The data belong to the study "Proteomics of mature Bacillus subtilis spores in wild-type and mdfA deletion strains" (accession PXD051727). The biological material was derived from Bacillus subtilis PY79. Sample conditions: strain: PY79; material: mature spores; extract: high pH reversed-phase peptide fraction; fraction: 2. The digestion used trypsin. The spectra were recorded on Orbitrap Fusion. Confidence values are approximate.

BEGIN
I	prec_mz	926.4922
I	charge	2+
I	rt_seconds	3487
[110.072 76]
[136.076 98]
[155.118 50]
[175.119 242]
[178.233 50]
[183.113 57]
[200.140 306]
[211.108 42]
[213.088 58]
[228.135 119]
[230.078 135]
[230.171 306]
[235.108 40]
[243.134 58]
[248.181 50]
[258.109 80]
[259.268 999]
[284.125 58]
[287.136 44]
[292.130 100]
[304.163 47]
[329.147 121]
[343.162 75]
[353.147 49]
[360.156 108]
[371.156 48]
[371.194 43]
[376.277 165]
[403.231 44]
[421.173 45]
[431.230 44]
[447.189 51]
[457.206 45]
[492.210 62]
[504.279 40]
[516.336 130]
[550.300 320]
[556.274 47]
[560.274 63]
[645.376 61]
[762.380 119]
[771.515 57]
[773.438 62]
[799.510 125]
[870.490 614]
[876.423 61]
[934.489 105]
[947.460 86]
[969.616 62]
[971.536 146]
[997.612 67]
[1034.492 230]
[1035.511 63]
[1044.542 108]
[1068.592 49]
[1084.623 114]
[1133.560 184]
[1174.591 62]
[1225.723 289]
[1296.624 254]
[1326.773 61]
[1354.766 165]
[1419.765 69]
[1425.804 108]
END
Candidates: {"AYGAELVLTPGAEGM[Oxidation]K[TMT6plex]": 0.40, "AYGAELVLTP[Oxidation]GAEGMK[TMT6plex]": 0.05}
Neutral mass: 1850.970 Da
Peak labels, assuming the first: 376.277 [y1]; 934.489 [y7]; 235.108 [b2]; 292.130 [b3]; 492.210 [b5]; 516.336 [y3-64]; 645.376 [y4-64]; 773.438 [y6-64]; 870.490 [y7-64]; 971.536 [y8-64]; 1084.623 [y9-64]; 136.076 [imm Y]; 230.171 [cleaved tag]